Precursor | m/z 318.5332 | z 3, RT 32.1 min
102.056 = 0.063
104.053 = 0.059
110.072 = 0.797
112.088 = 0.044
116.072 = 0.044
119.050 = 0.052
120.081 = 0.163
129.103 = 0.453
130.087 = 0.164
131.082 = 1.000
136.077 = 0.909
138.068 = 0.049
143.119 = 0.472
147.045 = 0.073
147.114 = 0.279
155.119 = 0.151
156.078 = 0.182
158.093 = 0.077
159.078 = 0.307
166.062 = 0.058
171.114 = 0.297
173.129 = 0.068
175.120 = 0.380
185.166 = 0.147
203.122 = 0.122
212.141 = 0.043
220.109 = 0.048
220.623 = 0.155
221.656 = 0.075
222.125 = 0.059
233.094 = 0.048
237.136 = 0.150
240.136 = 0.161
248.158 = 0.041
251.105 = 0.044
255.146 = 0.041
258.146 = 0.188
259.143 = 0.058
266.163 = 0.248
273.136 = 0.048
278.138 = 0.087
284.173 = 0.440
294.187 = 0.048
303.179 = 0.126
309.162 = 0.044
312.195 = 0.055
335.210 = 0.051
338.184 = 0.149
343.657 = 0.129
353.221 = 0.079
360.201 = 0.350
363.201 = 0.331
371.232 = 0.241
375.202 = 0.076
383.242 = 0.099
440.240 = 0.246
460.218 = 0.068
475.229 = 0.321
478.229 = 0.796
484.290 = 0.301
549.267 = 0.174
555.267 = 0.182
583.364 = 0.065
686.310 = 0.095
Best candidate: (+42.01)-SKLVTVHK (80%); or SK(+42.01)LVTVHK (5%)
Observed mass: 952.578 Da
Matched peaks (top candidate):
110.072	imm H
129.103	y1-H2O
284.173	y2
484.290	y4
147.114	y1
266.163	y2-H2O
371.232	b3
258.146	b2
130.087	y1-NH3
240.136	b2-H2O
338.184	internal-TVH
383.242	y3
353.221	b3-H2O
583.364	y5
102.056	a1

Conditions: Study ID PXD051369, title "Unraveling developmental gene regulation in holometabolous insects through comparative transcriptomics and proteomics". The biological material was derived from Bombyx mori. The sample: material: whole animal; time: egg, freshly laid (white); stage: egg. The digesting enzyme was trypsin. Fragmentation by HCD; spectra measured on Orbitrap Exploris 480.